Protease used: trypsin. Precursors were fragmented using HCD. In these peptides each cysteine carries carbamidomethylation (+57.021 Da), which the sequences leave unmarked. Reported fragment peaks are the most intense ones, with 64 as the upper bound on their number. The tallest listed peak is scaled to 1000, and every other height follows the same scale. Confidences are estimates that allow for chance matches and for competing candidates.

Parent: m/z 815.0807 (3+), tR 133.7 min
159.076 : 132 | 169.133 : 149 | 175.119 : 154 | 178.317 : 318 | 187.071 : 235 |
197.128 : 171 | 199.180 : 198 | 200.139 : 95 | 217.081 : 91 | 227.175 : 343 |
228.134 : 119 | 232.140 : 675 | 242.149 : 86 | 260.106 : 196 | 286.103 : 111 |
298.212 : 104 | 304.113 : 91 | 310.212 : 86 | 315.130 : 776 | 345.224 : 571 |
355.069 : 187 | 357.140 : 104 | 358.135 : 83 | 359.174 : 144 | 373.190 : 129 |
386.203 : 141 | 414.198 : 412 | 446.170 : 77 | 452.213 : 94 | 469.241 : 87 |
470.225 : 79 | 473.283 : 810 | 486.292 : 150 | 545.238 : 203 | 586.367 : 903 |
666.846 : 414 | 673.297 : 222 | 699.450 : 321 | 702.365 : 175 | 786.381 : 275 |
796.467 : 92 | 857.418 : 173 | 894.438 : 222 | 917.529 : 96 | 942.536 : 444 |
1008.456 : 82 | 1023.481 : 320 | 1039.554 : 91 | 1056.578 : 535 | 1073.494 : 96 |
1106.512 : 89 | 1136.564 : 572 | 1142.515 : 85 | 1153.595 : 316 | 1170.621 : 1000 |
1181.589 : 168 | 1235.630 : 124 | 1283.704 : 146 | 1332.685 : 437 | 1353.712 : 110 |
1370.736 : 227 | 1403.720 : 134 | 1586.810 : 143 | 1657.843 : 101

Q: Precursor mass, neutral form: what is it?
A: Mass (neutral) 2442.220 Da, computed as (m/z − 1.00728) × 3.

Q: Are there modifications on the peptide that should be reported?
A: None.

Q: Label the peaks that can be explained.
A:
159.076  a2
175.119  y1
187.071  b2
199.180  int(LL-CO)
200.139  int(QV-CO)
217.081  int(SE)
227.175  int(LL)
228.134  int(QV)
232.140  y2
242.149  int(QI)
260.106  int(MQ)
286.103  int(SES-H2O)
304.113  int(SES)
315.130  b3
345.224  y3
358.135  int(NNE)
359.174  int(QVM)
373.190  int(MQI)
386.203  a4
414.198  b4
473.283  y4
545.238  b5
586.367  y5
673.297  b6
699.450  y6
786.381  b7
796.467  y7-NH3
857.418  b8
942.536  y8
1039.554  y9-NH3
1056.578  y9
1073.494  b10
1142.515  b11-H2O
1153.595  y10-NH3
1170.621  y10
1283.704  y11
1353.712  y12-NH3
1370.736  y12
1586.810  y14
1657.843  y15

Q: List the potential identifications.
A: GEQVMQIASESINNENLLQLGR - high

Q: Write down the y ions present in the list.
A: y1, y2, y3, y4, y5, y6, y8, y9, y10, y11, y12, y14 and y15.

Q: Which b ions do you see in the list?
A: b2, b3, b4, b5, b6, b7, b8 and b10.